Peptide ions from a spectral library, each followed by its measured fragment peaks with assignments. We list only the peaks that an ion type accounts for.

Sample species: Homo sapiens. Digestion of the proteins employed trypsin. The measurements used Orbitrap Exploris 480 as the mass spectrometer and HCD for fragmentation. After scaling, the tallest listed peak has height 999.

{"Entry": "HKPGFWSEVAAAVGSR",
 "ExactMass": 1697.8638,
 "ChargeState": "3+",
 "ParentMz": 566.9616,
 "mzs": [120.08, 143.08, 143.12, 155.08, 158.09, 159.09, 171.11, 175.12, 214.12, 217.08, 266.16, 302.15, 316.15, 319.17, 377.20, 401.21, 418.24, 420.71, 476.22, 485.23, 488.23, 489.28, 534.76, 560.31, 570.29, 631.35, 730.42, 753.38, 859.46, 946.50, 969.46],
 "intensities": [388, 66, 105, 71, 62, 563, 58, 214, 43, 113, 130, 159, 46, 256, 62, 45, 227, 64, 102, 155, 63, 394, 70, 618, 42, 999, 351, 59, 170, 222, 110],
 "annotation": ["Imm-F", "AA internal", "VA-28 internal", "PG internal", "y1-17", "Imm-W", "VA internal", "y1", "AAA internal", "SE internal", "b2", "y3-17", "SEV internal", "y3", "b6^2+", "y4-17", "y4", "b7^2+", "b8-18^2+", "b8^2+", "PGFW internal", "y5", "b9^2+", "y6", "b10^2+", "y7", "y8", "b6", "y9", "y10", "b8"]}
Probability correct: 99%

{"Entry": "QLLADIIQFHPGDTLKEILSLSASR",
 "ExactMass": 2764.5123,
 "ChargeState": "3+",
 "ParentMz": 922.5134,
 "mzs": [120.08, 173.13, 175.12, 201.12, 214.15, 224.14, 242.15, 272.16, 300.15, 338.21, 355.23, 523.28, 524.27, 620.34, 733.42, 793.94, 853.46, 862.48, 916.51, 916.83, 975.54, 991.51, 1000.04, 1056.57, 1113.12, 1161.61, 1170.63, 1206.14, 1262.69, 1586.88],
 "intensities": [920, 190, 625, 318, 985, 246, 649, 286, 446, 333, 390, 227, 318, 281, 252, 746, 199, 374, 409, 421, 334, 292, 188, 330, 189, 260, 470, 558, 420, 999],
 "annotation": ["Imm-F", "LS-28 internal", "y1", "LS internal", "a2", "b2-18", "b2", "LSA internal", "LAD internal", "b3-17", "b3", "b5-18", "b5-17", "y6", "y7", "y15^2+", "y16-18^2+", "y16^2+", "precursor-18^3+", "precursor-17^3+", "y9", "y18-17^2+", "y18^2+", "y19^2+", "y20^2+", "y21-18^2+", "y21^2+", "y22^2+", "y23^2+", "y15"]}
Probability correct: 99%